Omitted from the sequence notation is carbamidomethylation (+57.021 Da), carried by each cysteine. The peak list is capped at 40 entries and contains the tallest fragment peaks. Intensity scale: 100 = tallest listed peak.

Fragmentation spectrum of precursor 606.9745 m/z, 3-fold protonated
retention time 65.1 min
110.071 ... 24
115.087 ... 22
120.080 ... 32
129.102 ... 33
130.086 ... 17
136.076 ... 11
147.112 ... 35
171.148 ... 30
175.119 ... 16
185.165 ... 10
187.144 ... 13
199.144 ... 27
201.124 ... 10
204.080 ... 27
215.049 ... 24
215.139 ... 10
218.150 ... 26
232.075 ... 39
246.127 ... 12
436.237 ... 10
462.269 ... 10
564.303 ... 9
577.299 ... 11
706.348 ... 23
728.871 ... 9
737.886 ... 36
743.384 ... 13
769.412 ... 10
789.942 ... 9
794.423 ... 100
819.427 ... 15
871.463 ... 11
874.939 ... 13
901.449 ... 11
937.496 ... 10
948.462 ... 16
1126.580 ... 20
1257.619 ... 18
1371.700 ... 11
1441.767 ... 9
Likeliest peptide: ACLERIQELEDMLAK
Estimated confidence: very strong
Modified residues: only the fixed ones
Formula: C76H131N21O26S2
Calculated mass: 1817.9016 Da
Mass error: +0.1 ppm
Backbone bonds with an ion: 10 of 14
Protein match: Lamin-B1 (Lmnb1, P14733)
Location: 317-331
Taxon: Mus musculus
Measured neutral mass: 1817.902 Da
Labelled peaks: 147.112 y1; 218.150 y2; 462.269 y4; 577.299 y5; 706.348 y6; 819.427 y7; 948.462 y8; 737.886 y12(2+); 794.423 y13(2+); 232.075 b2; 743.384 b6; 129.102 y1-H2O; 130.086 y1-NH3; 201.124 y2-NH3; 728.871 y12-H2O(2+); 204.080 a2

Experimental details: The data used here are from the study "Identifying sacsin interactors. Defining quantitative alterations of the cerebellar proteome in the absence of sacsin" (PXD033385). The study covers Homo sapiens and Mus musculus. Conditions of this sample: strain: C57BL/6; material: cerebellum; genotype: Sacs knockout; extract: whole tissue lysate (8 M urea); method: Orbitrap Exploris 480. For digestion, trypsin was used. MS/MS fragmentation: HCD.